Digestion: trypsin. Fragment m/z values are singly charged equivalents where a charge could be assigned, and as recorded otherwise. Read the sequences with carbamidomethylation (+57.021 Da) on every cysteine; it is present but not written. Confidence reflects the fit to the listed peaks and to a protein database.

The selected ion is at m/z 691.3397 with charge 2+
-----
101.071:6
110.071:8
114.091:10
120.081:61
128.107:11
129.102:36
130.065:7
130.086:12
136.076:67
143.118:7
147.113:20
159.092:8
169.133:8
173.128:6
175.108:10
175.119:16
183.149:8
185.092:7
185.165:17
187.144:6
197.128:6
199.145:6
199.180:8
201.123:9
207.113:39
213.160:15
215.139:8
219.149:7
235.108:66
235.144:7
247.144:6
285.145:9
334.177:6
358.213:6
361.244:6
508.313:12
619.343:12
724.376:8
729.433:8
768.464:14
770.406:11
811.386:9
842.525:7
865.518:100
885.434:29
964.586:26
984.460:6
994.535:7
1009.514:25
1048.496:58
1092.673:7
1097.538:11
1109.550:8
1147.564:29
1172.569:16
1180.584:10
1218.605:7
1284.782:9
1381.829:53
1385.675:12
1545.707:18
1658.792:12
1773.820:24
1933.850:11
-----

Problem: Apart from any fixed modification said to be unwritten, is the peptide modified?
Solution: Nope.

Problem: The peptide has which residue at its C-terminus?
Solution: That is lysine (K).

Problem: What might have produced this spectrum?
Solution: YAVYDFDFLTK
Confidence in the match: 0.99
Next best: none in contention

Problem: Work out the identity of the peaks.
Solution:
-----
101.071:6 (unassigned)
110.071:8 (unassigned)
114.091:10 (unassigned)
120.081:61 (immonium F)
128.107:11 (unassigned)
129.102:36 (y1-H2O)
130.065:7 (unassigned)
130.086:12 (y1-NH3)
136.076:67 (immonium Y)
143.118:7 (unassigned)
147.113:20 (y1)
159.092:8 (unassigned)
169.133:8 (unassigned)
173.128:6 (unassigned)
175.108:10 (unassigned)
175.119:16 (unassigned)
183.149:8 (unassigned)
185.092:7 (unassigned)
185.165:17 (unassigned)
187.144:6 (unassigned)
197.128:6 (unassigned)
199.145:6 (unassigned)
199.180:8 (unassigned)
201.123:9 (unassigned)
207.113:39 (a2)
213.160:15 (unassigned)
215.139:8 (unassigned)
219.149:7 (unassigned)
235.108:66 (b2)
235.144:7 (unassigned)
247.144:6 (unassigned)
285.145:9 (unassigned)
334.177:6 (b3)
358.213:6 (unassigned)
361.244:6 (y3)
508.313:12 (y4)
619.343:12 (unassigned)
724.376:8 (unassigned)
729.433:8 (unassigned)
768.464:14 (unassigned)
770.406:11 (y6)
811.386:9 (unassigned)
842.525:7 (unassigned)
865.518:100 (unassigned)
885.434:29 (y7)
964.586:26 (unassigned)
984.460:6 (unassigned)
994.535:7 (unassigned)
1009.514:25 (unassigned)
1048.496:58 (y8)
1092.673:7 (unassigned)
1097.538:11 (unassigned)
1109.550:8 (unassigned)
1147.564:29 (y9)
1172.569:16 (unassigned)
1180.584:10 (unassigned)
1218.605:7 (y10)
1284.782:9 (unassigned)
1381.829:53 (unassigned)
1385.675:12 (unassigned)
1545.707:18 (unassigned)
1658.792:12 (unassigned)
1773.820:24 (unassigned)
1933.850:11 (unassigned)
-----